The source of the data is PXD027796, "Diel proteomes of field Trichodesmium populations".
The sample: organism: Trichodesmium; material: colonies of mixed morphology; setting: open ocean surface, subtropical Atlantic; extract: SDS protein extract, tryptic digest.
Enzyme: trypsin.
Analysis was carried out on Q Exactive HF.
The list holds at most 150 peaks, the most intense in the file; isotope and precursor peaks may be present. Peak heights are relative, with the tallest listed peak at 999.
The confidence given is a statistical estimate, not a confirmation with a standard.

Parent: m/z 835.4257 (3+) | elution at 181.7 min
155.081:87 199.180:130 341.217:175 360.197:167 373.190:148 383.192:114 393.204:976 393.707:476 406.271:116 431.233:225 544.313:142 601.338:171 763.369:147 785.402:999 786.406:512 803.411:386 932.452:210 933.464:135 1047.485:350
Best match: LINYC(cam)LVVGGTGPLDEW(ox)GIAGQR
Confidence: weak, 40%
Lower-ranked matches: none close
Interpreted peaks: 360.197 (y3), 431.233 (y4), 544.313 (y5), 601.338 (y6), 803.411 (y7), 932.452 (y8), 1047.485 (y9), 341.217 (b3), 199.180 (a2), 155.081 (int(GP)), 373.190 (int(C(cam)LV)), 383.192 (int(GPLD)), 933.464 (y8 isotope)